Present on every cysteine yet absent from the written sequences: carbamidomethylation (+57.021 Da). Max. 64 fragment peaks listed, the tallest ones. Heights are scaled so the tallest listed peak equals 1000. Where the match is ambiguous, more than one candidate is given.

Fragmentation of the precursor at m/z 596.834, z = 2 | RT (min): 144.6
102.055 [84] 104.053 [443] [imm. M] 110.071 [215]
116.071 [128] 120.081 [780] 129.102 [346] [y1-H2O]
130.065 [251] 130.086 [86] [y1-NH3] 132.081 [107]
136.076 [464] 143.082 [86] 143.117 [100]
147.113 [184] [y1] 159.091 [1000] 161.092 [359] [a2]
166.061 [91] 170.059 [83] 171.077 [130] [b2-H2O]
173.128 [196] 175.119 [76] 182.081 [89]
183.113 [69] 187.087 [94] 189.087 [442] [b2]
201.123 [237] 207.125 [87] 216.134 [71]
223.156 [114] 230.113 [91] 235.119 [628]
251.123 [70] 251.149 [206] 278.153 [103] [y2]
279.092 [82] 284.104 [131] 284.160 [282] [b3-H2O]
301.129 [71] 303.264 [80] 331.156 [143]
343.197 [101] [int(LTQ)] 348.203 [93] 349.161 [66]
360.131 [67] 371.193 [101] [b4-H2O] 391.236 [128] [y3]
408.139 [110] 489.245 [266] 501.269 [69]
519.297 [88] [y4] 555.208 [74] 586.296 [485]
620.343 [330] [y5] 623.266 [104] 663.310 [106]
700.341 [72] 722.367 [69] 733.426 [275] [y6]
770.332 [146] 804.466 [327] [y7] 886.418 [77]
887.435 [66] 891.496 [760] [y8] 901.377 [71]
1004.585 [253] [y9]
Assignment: TSLSALTQLMK (confident)
Modified residues: none; From protein: Syntaxin-binding protein 3 (STXBP3, O00186); Protein's organism: Homo sapiens; Neutral mass: 1191.653 Da; Order taken from the database: T1-S2

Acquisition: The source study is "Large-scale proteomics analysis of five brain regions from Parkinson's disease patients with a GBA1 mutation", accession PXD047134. Taxon: Homo sapiens. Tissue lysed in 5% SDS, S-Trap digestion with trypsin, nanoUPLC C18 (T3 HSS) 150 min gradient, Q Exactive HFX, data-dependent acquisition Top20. Recorded for this sample: material: brain tissue; clinical group: idiopathic Parkinson's disease. Protein digestion was performed with trypsin. These are HCD spectra.